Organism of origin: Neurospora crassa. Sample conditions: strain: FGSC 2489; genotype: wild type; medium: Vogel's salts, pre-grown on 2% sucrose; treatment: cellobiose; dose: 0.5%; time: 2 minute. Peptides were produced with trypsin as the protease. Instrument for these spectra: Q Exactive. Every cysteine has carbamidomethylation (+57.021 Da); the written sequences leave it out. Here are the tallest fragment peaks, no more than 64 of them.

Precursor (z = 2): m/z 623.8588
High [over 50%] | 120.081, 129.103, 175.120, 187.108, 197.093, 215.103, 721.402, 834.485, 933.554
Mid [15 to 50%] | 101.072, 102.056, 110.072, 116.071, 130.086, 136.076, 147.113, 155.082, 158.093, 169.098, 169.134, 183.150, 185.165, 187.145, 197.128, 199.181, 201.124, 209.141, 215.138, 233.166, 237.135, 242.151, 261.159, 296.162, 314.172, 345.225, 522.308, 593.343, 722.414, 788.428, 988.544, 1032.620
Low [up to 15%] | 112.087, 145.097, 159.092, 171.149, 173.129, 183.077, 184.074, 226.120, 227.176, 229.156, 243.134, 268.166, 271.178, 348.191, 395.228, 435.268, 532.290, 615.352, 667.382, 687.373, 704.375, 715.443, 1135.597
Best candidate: E[Methyl]AVVLQASFLR
ID confidence: fairly high, 90%
PTMs: methylation on E1; Molecular formula: C57H95N15O16; Precursor mass error: -4.1 ppm; Explained intensity: 57%; Cleavages seen: 8 of 10; From protein: Cytochrome b-c1 complex subunit 2, mitochondrial (ucr-1, O60044); Residues: 115-125; Organism: Neurospora crassa; Precursor neutral mass: 1245.703 Da
Peak labels: 834.485: y7; 120.081: immonium F; 215.103: b2; 197.093: b2-H2O; 721.402: y6; 933.554: y8; 175.120: y1; 187.108: a2; 593.343: y5; 296.162: b3-H2O; 314.172: b3; 1032.620: y9; 101.072: immonium Q; 233.166: internal FL-CO; 116.071: a1; 261.159: internal FL; 242.151: internal LQ; 522.308: y4; 158.093: y1-NH3; 271.178: y2-NH3; 348.191: internal SFL; 615.352: precursor-NH3++; 395.228: b4-H2O; 704.375: y6-NH3; 435.268: y3; 112.087: immonium R-NH3